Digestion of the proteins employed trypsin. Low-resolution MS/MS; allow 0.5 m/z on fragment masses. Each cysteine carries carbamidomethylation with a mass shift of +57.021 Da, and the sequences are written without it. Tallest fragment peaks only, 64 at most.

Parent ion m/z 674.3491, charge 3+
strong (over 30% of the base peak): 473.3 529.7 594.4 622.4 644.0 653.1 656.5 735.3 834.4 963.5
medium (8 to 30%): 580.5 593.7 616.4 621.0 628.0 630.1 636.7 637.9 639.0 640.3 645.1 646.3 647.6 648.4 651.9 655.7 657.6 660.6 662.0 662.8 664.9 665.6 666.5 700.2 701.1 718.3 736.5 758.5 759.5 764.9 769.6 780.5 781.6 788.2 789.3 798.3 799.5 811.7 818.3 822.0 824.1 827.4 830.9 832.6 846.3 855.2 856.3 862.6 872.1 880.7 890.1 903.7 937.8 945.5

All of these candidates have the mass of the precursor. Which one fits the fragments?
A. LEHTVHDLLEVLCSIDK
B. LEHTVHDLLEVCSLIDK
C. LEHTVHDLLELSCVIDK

A (LEHTVHDLLEVLCSIDK). b and y ions matched to peaks: 18 for A, 15 for B and 13 for C.

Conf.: secure, 99%
Annotated peaks: 473.3 b8^2; 529.7 b9^2; 594.4 b10^2; 622.4 y5; 644.0 b11^2; 653.1 y11^2; 718.3 y6-NH3; 735.3 y6; 736.5 y6 13C; 780.5 b13^2; 824.1 b14^2; 834.4 y7; 890.1 y15^2; 945.5 b8; 963.5 y8